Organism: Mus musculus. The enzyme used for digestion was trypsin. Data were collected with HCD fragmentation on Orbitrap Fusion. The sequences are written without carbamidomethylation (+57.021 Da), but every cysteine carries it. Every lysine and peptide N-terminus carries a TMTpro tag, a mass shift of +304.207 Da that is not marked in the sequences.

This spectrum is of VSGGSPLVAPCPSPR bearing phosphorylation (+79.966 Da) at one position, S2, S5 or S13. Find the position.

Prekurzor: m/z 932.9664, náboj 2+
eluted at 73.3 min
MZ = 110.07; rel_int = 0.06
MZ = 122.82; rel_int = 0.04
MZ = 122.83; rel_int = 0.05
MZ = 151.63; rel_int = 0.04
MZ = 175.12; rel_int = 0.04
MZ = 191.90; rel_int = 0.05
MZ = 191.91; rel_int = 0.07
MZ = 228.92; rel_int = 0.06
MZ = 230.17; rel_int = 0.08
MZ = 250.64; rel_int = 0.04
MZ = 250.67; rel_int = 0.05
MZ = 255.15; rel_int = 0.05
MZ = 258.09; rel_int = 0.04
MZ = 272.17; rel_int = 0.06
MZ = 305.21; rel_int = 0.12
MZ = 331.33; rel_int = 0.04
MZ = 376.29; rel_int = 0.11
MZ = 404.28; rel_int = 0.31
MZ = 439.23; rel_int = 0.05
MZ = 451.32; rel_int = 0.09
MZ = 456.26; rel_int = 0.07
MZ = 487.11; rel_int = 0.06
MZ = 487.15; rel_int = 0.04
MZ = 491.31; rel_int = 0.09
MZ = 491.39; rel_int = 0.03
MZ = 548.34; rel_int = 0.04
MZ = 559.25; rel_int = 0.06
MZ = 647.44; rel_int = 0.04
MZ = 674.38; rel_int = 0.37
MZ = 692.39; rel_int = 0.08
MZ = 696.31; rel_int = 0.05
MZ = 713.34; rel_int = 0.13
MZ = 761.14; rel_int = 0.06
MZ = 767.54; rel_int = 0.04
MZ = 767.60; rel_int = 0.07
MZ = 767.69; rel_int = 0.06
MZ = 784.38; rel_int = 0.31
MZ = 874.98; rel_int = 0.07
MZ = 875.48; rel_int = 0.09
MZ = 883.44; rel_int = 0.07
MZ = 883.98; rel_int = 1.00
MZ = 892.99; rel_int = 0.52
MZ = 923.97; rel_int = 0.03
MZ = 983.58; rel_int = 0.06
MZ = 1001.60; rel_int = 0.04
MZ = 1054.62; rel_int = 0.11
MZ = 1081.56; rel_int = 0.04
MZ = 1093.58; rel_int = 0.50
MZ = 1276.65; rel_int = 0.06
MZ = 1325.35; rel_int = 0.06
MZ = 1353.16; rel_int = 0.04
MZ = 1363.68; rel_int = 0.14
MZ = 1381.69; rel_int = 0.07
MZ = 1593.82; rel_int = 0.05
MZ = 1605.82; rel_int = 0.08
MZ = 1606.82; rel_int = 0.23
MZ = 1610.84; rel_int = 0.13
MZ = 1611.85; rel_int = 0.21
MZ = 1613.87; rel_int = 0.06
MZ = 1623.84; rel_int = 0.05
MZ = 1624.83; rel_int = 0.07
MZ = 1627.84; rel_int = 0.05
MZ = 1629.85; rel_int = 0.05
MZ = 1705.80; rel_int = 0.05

Site assignment: S5 (VSGGS[Phospho]PLVAPCPSPR). What is seen for b2 at 491.31 and b3 at 548.34 fits S5 and does not fit S2. The modification must be on S5, not on S13, to fit y6 at 713.34, y7 at 784.38 and y10 at 1093.58.

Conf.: confident
What each peak is:
883.98: precursor-H3PO4^2
1093.58: y10
674.38: b5-H3PO4
404.28: b1
784.38: y7
1363.68: y14-H3PO4
713.34: y6
305.21: intact tag
1054.62: b9-H3PO4
376.29: a1
491.31: b2
456.26: y4
883.44: y8
983.58: b8-H3PO4
1276.65: y13-H3PO4
272.17: y2
696.31: y6-NH3
255.15: y2-NH3
439.23: y4-NH3
1081.56: b8
175.12: y1
258.09: internal-PC
548.34: b3
923.97: precursor-H2O^2